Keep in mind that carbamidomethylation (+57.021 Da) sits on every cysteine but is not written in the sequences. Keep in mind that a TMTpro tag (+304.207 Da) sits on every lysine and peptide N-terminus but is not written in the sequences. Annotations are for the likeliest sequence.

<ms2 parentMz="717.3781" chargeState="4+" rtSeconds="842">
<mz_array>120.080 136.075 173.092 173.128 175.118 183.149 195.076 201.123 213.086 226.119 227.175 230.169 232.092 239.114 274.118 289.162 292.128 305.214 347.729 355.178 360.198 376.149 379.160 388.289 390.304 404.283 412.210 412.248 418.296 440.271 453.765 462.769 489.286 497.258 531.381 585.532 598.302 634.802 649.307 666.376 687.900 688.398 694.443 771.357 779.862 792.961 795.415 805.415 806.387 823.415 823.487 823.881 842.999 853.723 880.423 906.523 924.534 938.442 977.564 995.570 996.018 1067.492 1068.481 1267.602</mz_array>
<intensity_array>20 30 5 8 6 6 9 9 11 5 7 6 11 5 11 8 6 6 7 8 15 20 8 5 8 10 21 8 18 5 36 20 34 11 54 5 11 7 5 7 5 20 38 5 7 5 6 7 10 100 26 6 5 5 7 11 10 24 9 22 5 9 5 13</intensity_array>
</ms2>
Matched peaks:
* 120.080 = imm. F
* 136.075 = imm. Y
* 173.092 = internal TA
* 173.128 = internal LS-CO
* 175.118 = y1
* 201.123 = internal LS
* 213.086 = internal DP
* 226.119 = internal PQ
* 227.175 = internal LL
* 232.092 = internal SSG
* 239.114 = internal TH
* 274.118 = internal SGF-H2O
* 289.162 = y2
* 292.128 = internal SGF
* 305.214 = whole tag
* 360.198 = y3
* 379.160 = internal SSGF
* 390.304 = a1
* 412.210 = y7(2+)
* 418.296 = b1
* 497.258 = y4
* 531.381 = b2
* 598.302 = y5
* 649.307 = internal PQTHAN
* 694.443 = b3
* 771.357 = y14-NH3(2+)
* 779.862 = y14(2+)
* 806.387 = y7-NH3
* 823.415 = y7
* 823.487 = b4
* 906.523 = b5-H2O
* 924.534 = b5
* 938.442 = y8
* 977.564 = b6-H2O
* 995.570 = b6
* 1067.492 = y9
* 1267.602 = y11
Candidate: LLYETALLSSGFSLEDPQTHANR (secure)
Modified residues: only the fixed ones; Calculated mass: 2865.4833 Da; Intensity explained: 68%; Backbone bonds with an ion: 16 of 22; Measured neutral mass: 2865.483 Da; Order not fixed by the main ion series: L7-S9, S10-F12, S13-L14, P17-Q18

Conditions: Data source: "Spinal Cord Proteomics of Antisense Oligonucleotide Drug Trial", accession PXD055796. Sample organism: Homo sapiens. The sample: run type: fraction series; material: spinal cord tissue; extract: high-pH reversed-phase peptide fraction; fraction: 05. For digestion, trypsin was used. Fragmentation: HCD; instrument: Orbitrap Astral.